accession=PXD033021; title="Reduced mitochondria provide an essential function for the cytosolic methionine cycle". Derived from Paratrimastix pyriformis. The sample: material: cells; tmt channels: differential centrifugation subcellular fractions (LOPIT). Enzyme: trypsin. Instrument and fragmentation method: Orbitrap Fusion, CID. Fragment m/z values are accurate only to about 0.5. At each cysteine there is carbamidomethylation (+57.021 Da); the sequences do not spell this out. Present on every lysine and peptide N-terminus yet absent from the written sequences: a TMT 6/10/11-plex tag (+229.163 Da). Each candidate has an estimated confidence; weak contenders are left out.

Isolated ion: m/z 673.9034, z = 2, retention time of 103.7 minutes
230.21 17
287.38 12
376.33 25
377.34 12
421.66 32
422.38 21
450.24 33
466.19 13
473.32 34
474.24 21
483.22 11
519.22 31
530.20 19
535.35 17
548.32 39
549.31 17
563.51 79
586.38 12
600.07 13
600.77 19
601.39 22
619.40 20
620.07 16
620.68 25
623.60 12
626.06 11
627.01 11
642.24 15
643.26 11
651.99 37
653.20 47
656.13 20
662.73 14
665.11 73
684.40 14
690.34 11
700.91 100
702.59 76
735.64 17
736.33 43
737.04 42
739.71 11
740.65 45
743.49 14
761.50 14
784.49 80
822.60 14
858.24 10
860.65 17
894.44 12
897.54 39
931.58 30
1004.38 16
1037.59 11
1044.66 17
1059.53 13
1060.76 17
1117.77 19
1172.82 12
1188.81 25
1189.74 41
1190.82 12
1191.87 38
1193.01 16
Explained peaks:
| m/z | ion |
|---|---|
| 586.38 | y6 |
| 784.49 | y8 |
| 897.54 | y9 |
| 1060.76 | y10 |
| 450.24 | b2 |
| 563.51 | b3 |
| 761.50 | b5 |
| 860.65 | b6 |
| 931.58 | b7 |
| 1044.66 | b8 |
| 1172.82 | b10 |
| 743.49 | b5-H2O |
| 535.35 | a3 |
| 665.11 | precursor-H2O++ |
Possible peptides:
1) GYLPTVALAGR	0.99
Elemental formula: C59[13C]4H104N15[15N]O16; Calculated monoisotopic mass: 1345.7921 Da; Mass error: +0.1 ppm; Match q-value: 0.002; Protein: Outer membrane protein (PAPYR_5865, A0ABQ8UGU1); Measured neutral mass: 1345.792 Da; Cleavage: one end was not made by the enzyme; Stretches of unproven order: P4-T5, A9-G10